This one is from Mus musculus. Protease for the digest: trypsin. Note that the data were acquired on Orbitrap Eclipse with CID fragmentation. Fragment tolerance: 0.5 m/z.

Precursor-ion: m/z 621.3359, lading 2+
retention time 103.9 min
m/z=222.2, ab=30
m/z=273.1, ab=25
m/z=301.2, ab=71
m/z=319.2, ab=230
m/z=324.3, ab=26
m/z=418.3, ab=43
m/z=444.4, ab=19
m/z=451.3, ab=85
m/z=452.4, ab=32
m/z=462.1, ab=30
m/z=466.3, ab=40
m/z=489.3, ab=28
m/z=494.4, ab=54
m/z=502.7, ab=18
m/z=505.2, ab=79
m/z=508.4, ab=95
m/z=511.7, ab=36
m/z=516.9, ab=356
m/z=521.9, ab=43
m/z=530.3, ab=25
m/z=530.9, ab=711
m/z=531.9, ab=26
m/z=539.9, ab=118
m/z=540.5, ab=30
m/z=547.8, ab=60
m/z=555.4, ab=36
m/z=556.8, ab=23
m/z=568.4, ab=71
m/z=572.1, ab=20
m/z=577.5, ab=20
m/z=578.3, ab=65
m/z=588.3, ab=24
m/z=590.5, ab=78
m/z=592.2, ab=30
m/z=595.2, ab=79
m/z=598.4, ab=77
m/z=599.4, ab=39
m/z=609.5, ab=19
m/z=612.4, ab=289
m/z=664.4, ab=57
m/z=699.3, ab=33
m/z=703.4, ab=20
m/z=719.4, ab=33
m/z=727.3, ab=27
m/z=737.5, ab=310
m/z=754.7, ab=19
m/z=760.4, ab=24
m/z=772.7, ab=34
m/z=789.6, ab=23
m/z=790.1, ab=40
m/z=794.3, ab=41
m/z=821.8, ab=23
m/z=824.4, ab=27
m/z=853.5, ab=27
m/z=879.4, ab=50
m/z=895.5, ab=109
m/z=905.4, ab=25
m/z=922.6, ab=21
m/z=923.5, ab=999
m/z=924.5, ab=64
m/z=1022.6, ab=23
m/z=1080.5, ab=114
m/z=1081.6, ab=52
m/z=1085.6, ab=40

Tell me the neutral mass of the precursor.
In daltons, 1240.657, from (m/z − 1.00728) × 2.

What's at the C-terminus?
Tyrosine, Y.

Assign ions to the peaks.
  319.2 y2+
  505.2 y3+
  824.4 y6+
  418.3 b1+
  489.3 b2+
  590.5 b3+
  737.5 b4+
  923.5 b5+
  530.9 b6++
  301.2 y2-H2O+
  895.5 a5+
  612.4 precursor-H2O++
  924.5 b5+ isotope

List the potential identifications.
* [TMTpro]-LATFWHY, confident, 99%

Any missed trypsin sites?
There are none.

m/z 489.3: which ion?
m/z 489.3 = b2+; the first 2 residues (LA), charge 1+.

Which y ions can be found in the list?
y2, y3 and y6.